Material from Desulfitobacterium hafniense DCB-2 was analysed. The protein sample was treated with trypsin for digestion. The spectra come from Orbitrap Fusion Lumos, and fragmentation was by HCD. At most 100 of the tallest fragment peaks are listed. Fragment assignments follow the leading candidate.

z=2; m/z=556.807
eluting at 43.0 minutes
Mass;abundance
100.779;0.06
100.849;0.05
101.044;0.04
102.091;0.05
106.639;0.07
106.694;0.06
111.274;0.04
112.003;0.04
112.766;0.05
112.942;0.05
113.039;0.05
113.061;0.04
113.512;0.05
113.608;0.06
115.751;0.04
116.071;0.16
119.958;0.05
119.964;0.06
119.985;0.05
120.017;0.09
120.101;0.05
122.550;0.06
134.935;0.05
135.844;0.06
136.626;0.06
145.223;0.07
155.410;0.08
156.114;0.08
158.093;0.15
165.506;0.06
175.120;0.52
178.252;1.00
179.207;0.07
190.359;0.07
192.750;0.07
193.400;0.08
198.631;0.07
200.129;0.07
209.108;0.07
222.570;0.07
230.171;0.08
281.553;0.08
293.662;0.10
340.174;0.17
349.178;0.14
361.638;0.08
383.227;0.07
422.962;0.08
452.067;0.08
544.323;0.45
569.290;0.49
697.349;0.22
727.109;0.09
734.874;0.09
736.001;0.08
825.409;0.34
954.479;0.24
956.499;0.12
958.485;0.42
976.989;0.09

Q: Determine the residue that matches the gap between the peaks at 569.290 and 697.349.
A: The peaks are 128.059 apart, matching glutamine (Q) with residue mass 128.059.

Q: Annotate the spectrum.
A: y1 (175.120), b3 (569.290), y4 (544.323), b5 (825.409), b4 (697.349), b4-H2O 2+ (340.174), y1-NH3 (158.093), b4 2+ (349.178), whole tag (230.171), b1 (383.227)

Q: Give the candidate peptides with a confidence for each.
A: [TMT6plex]-H[Oxidation]ADQQIR
Match confidence: probable, 90%